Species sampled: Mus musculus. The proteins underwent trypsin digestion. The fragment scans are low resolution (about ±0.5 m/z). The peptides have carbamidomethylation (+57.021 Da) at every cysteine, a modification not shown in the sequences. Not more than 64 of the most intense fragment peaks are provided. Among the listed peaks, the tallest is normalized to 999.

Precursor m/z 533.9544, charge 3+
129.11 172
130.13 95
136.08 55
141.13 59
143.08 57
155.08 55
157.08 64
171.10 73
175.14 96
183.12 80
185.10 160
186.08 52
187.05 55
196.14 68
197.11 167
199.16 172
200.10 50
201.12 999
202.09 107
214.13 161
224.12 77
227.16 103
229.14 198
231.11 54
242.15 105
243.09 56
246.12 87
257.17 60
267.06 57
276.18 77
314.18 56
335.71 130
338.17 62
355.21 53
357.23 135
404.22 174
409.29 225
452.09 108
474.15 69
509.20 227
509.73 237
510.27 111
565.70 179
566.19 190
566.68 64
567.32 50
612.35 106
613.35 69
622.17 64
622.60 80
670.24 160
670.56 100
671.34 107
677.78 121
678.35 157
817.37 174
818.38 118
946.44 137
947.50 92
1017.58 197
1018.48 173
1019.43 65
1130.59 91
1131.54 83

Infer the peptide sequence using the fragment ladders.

Precursor: m/z 533.9544; charge: 3+; neutral mass: 1598.841 Da.

y fragments, read from the C-terminus, starting with one water and one proton (19.018):
y1 175.14: +156.12 = R
y2 276.18: +101.04 = T
y3 404.22: +128.04 = K/Q
y5 670.24: +266.02 = a gap consistent with E + H
y6 817.37: +147.13 = F
y7 946.44: +129.07 = E
y8 1017.58: +71.14 = A
y9 1130.59: +113.01 = L/I
What is left from the last y ion to MH+: 469.26 = a gap (residues unknown)

Starting from a proton (1.007), the b series reads from the N-terminus:
b2 229.14: +228.13 = a gap consistent with D + L/I, or E + V, or M + P, or N + N
b3 357.23: +128.09 = K/Q

The complement of y 1130.59 lies 113.04 from b 357.23: L/I

Together the steps give (228.13 Da)(K/Q)LLAEF(266.02 Da)(K/Q)TR, with each open stretch written as its mass. L = Leu or Ile.

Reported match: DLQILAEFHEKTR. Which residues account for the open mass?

228.13 = DL (calculated 228.111)
266.02 = HE (calculated 266.102)
Peptide mass: 1598.842 Da (calculated).

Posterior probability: 99%
Peaks accounted for: y1 at 175.14 | y2 at 276.18 | y3 at 404.22 | y5 at 670.24 | y5++ at 335.71 | y6 at 817.37 | y6++ at 409.29 | y7 at 946.44 | y8 at 1017.58 | y8++ at 509.73 | y9 at 1130.59 | y9++ at 565.70 | y10++ at 622.60 | b2 at 229.14 | b3 at 357.23 | y1-H2O at 157.08 | a2 at 201.12 | y6 isotope at 818.38 | y7 isotope at 947.50